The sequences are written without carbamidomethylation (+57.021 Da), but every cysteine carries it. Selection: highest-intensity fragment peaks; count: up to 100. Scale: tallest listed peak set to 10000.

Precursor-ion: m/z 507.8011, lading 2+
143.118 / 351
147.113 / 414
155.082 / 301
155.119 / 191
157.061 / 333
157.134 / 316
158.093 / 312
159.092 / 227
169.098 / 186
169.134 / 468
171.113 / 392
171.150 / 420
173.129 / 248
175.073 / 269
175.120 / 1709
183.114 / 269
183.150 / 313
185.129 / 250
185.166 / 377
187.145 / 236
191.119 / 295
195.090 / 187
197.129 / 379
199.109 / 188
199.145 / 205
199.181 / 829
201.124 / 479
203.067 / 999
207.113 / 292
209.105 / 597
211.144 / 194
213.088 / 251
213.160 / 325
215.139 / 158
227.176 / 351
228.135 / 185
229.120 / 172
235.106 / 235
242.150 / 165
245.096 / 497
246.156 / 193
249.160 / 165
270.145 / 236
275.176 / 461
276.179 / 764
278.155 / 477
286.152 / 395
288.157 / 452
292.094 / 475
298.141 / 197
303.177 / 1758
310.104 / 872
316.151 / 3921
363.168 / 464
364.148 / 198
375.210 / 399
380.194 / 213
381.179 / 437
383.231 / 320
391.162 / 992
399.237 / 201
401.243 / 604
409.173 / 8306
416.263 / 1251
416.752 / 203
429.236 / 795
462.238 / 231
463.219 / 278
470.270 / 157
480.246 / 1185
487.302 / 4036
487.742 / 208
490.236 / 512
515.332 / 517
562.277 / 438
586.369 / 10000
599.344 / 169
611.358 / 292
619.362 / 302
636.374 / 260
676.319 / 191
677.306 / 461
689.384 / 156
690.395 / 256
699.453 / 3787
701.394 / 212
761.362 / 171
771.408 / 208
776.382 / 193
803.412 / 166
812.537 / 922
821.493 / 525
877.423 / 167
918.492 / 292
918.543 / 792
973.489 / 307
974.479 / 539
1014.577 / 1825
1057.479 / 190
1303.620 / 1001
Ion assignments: 175.120 -> y1 +R | 246.156 -> y2 +A | 303.177 -> y3 +G | 416.263 -> y4 +L | 487.302 -> y5 +A | 586.369 -> y6 +V | 699.453 -> y7 +I | 812.537 -> y8 +L | 203.067 -> b2 +SD | 316.151 -> b3 +L | 429.236 -> b4 +I | 599.344 -> b6 +VA | 158.093 -> y1-NH3 | 286.152 -> y3-NH3 | 399.237 -> y4-NH3 | 470.270 -> y5-NH3 | 298.141 -> b3-H2O | 175.073 -> a2 | 288.157 -> a3 | 401.243 -> a4 | 143.118 -> int VA-CO | 157.134 -> int AL-CO | 171.113 -> int VA | 185.129 -> int AL | 185.166 -> int IV-CO | 199.181 -> int LI-CO | 201.124 -> int DL-CO | 213.160 -> int IV | 227.176 -> int LI | 229.120 -> int DL | 242.150 -> int ALG
Interpretation: SDLIVALGAR
Match probability: 99%
Precursor error: +0.7 ppm; Bond coverage: 8 of 9; Protein match: Acetolactate synthase (ilvB2, A0ABY3YXL5); Residues: 297-306; Species: Streptomyces rimosus

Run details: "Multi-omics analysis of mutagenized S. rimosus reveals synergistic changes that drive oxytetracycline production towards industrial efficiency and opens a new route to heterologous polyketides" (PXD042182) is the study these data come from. Organism(s): Streptomyces rimosus subsp. rimosus. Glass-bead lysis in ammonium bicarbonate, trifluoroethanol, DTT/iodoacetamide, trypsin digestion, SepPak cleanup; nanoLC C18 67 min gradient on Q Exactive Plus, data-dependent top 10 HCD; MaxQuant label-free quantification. Conditions of this sample: material: cells. The proteins had been digested by trypsin. Fragment m/z values are singly charged equivalents where a charge could be assigned, and as recorded otherwise.